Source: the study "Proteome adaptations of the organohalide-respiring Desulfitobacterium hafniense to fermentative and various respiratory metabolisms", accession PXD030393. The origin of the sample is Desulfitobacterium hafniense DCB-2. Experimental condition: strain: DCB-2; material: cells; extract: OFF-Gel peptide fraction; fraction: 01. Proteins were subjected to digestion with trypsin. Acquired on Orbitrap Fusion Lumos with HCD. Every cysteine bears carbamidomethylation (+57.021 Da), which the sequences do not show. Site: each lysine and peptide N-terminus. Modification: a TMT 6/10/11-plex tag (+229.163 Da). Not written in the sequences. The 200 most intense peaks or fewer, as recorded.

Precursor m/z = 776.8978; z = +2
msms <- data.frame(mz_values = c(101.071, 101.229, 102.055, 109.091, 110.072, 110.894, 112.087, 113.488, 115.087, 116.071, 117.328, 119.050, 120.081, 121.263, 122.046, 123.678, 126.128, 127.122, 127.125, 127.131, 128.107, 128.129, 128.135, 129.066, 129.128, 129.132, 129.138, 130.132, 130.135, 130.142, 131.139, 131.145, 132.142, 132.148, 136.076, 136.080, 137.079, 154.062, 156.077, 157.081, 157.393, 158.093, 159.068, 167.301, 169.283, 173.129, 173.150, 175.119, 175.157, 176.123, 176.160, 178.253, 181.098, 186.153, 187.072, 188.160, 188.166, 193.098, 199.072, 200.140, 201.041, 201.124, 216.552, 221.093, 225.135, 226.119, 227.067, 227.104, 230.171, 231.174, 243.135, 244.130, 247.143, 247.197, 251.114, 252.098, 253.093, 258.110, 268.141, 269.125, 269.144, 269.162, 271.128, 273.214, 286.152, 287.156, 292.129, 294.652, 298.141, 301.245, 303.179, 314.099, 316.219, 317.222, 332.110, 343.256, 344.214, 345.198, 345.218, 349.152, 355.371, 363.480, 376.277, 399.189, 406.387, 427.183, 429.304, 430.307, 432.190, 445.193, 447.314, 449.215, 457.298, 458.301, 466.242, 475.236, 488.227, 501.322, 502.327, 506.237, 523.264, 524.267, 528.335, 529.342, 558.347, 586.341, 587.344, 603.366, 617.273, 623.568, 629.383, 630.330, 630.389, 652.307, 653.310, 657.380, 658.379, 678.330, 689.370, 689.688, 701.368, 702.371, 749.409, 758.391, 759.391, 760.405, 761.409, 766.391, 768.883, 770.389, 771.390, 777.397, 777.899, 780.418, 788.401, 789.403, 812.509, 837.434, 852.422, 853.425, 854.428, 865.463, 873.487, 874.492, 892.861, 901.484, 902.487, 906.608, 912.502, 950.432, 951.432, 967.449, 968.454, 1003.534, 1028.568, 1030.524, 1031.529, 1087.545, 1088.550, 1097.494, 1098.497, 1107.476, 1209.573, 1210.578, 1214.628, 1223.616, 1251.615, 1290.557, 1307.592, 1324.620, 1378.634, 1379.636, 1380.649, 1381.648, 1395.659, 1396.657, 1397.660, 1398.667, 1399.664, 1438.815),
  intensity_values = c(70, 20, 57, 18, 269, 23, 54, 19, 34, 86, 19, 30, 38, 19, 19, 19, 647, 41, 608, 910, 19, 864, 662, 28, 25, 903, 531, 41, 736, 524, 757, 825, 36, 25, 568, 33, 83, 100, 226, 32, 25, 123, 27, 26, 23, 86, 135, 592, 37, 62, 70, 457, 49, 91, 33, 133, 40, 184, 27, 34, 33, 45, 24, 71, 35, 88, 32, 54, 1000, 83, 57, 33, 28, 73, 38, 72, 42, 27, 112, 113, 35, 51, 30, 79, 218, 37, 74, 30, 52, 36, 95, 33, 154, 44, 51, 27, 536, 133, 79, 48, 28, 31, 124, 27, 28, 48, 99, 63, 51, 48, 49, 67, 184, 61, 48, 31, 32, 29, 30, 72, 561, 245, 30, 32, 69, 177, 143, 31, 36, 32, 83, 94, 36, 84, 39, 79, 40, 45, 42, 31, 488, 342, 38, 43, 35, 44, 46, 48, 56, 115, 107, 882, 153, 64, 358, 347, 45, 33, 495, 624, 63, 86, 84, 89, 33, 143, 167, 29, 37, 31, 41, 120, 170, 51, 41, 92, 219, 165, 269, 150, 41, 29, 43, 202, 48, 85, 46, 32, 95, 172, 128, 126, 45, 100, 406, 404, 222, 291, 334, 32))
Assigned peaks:
230.171: cleaved tag
127.131: tag reporter
129.132: tag reporter
128.129: tag reporter
131.145: tag reporter
131.139: tag reporter
130.135: tag reporter
128.135: tag reporter
126.128: tag reporter
127.125: tag reporter
175.119: y1
136.076: imm. Y
523.264: y4
344.214: b1
129.138: tag reporter
130.142: tag reporter
852.422: y7
701.368: b4
788.401: b5
789.403: b5+i
702.371: b4+i
524.267: y4+i
286.152: y2-17
457.298: b2
586.341: b3
1087.545: b8
316.219: a1
901.484: b6
158.093: y1-17
967.449: y8
770.389: b5-18
771.390: b5-18+i
429.304: a2
303.179: y2
1030.524: b7
874.492: a6+i
652.307: y5
873.487: a6
137.079: imm. Y+i
231.174: cleaved tag+i
345.218: b1+i
506.237: y4-17
101.071: imm. Q
558.347: a3
449.215: y3-17
176.123: y1+i
458.301: b2+i
102.055: imm. E
112.087: imm. R-17
332.110: int. EDS
445.193: int. LEDS
466.242: y3
349.152: int. GYQ
317.222: a1+i
760.405: a5
1209.573: y10
130.132: tag reporter
127.122: tag reporter
653.310: y5+i
287.156: y2-17+i
132.142: tag reporter+i
314.099: int. EDS-18
950.432: y8-17
129.128: tag reporter
132.148: tag reporter+i
Top hit: NLEDSLEGYQR [99%]
Molecular formula: C63[13C]4H106N17[15N]O24 | Error: +5.1 ppm | Intensity explained: 59% | Cleavages seen: 10 of 10 | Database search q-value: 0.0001 | Protein match: Chromosome partition protein Smc (smc, Q24U48) | Organism: Desulfitobacterium hafniense